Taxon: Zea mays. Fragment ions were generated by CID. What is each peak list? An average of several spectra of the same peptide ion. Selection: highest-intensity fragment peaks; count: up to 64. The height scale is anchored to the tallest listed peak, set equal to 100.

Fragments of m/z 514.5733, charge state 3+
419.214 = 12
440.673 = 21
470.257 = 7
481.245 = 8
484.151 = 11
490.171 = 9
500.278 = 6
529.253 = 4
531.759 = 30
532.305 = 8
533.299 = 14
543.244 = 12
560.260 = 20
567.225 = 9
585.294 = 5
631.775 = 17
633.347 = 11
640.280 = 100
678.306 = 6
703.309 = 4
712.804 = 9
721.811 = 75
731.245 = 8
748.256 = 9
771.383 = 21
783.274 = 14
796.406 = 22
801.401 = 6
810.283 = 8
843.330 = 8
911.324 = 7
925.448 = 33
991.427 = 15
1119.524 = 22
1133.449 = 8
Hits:
1. VYC[+57.0215]GHEYTLSNAK - 99%
PTMs: carbamidomethylation on C3
Calculated monoisotopic mass: 1540.6980 Da
Cleavages seen: 9 of 12
Residues the ladder does not order: S10-K13
Interpreted peaks: 640.280 is y11++; 721.811 is y12++; 925.448 is y8; 531.759 is y9++; 1119.524 is y10; 796.406 is y7; 560.260 is y10++; 419.214 is y4; 633.347 is y6; 484.151 is int C[+57.0215]GHE; 712.804 is y12-H2O++; 532.305 is y5